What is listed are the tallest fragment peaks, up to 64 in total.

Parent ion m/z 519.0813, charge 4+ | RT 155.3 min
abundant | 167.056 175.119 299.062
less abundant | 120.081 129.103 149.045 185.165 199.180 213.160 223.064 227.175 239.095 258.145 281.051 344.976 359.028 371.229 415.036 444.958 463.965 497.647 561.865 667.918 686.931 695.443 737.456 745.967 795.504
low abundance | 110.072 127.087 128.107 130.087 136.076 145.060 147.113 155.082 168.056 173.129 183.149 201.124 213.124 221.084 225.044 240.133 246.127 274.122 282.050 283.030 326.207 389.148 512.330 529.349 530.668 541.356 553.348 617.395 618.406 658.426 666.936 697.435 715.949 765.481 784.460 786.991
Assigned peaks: 145.060 b2; 175.119 y1; 240.133 b3-H2O; 258.145 b3; 371.229 b4; 444.958 y11+++; 463.965 y12+++; 497.647 y13+++; 512.330 y8++; 530.668 y14+++; 541.356 y4; 553.348 y9-NH3++; 561.865 y9++; 618.406 y10++; 658.426 y11-NH3++; 666.936 y11++; 686.931 y12-NH3++; 695.443 y12++; 737.456 y13-NH3++; 745.967 y13++; 786.991 y14-NH3++; 795.504 y14++
Match: SGLLLVTGPLVLNRVPLRR
Confidence: 99%
Modified residues: none; Molecular formula: C94H169N29O23; Theoretical neutral mass: 2072.2946 Da; Bond coverage: 12 of 18; Protein match: Large ribosomal subunit protein eL6 (RPL6, Q02878); Taxon: Homo sapiens; Observed mass: 2072.296 Da; Residues whose order the peaks leave open: S1-G2, L12-V15, P16-R18

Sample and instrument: Sample: Homo sapiens. Conditions of this sample: material: peripheral blood mononuclear cells; treatment: untreated control; extract: cytoplasmic proteins; method: LC-MS/MS, Q Exactive. Fragmented using HCD.